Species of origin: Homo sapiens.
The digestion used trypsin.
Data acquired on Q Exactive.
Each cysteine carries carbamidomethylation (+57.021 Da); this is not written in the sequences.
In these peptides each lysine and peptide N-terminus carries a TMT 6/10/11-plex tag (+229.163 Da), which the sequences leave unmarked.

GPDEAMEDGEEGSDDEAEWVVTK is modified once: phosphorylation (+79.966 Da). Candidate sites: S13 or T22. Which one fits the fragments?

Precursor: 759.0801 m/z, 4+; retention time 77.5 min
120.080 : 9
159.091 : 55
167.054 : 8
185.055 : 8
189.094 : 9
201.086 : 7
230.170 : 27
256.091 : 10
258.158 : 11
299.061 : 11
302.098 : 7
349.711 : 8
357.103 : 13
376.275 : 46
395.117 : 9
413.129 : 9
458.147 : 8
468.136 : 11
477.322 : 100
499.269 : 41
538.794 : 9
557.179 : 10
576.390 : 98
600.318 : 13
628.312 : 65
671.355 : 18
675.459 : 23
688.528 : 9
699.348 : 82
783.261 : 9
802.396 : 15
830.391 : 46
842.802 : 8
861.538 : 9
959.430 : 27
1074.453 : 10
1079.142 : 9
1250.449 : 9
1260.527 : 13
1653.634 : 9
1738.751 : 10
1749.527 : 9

y2 at 477.322, y3 at 576.390 and y4 at 675.459 will fit S13 but will not fit T22. The location is S13: GPDEAMEDGEEGS(+79.97)DDEAEWVVTK.

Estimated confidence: very strong
Peak assignments:
477.322 → y2
576.390 → y3
699.348 → b5
628.312 → b4
159.091 → W immonium
830.391 → b6
376.275 → y1
499.269 → b3
959.430 → b7
230.170 → cleaved tag
675.459 → y4
671.355 → a5
802.396 → a6
600.318 → a4
1260.527 → b10
1074.453 → b8
861.538 → y5
302.098 → internal EDG
201.086 → internal EA